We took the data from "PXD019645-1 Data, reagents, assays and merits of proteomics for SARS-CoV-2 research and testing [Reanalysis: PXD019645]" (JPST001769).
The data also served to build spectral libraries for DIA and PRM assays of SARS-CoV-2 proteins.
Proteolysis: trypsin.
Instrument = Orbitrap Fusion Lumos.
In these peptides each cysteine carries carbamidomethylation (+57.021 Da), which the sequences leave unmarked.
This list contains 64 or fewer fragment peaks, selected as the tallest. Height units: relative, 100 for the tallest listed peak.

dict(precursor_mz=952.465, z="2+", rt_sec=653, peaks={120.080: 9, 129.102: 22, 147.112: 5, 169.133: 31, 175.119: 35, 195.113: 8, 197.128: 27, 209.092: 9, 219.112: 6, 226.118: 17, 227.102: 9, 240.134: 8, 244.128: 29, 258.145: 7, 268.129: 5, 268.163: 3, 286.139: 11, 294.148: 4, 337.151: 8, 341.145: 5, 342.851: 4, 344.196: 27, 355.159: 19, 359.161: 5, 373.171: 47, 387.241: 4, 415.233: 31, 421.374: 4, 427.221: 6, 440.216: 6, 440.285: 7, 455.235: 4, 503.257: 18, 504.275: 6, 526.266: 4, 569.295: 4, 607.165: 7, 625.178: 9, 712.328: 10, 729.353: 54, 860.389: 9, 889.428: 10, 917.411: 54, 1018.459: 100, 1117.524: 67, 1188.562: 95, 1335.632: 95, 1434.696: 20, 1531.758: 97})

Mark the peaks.
175.119	y1
503.257	y4
729.353	y6
860.389	y7
917.411	y8
1018.459	y9
1117.524	y10
1188.562	y11
1335.632	y12
1434.696	y13
1531.758	y14
244.128	b2
373.171	b3
569.295	b5
712.328	y6-NH3
226.118	b2-H2O
227.102	b2-NH3
355.159	b3-H2O
169.133	internal-PV-CO
197.128	internal-PV
219.112	internal-FA
240.134	internal-KE-H2O
258.145	internal-KE
341.145	internal-PEN
344.196	internal-PVF
415.233	internal-PVFA
440.216	internal-PENV
120.080	imm F

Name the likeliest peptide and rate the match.
DKEPVFAVTGMPENVDR, 99%

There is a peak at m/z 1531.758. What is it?
It is y14 at m/z 1531.758: the last 14 residues (PVFAVTGMPENVDR), charge 1+.

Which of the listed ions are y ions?
y1, y4, y6, y7, y8, y9, y10, y11, y12, y13 and y14.

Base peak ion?
The ion y9 accounts for m/z 1018.459: the last 9 residues (TGMPENVDR), charge 1+.

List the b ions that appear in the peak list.
b2, b3 and b5.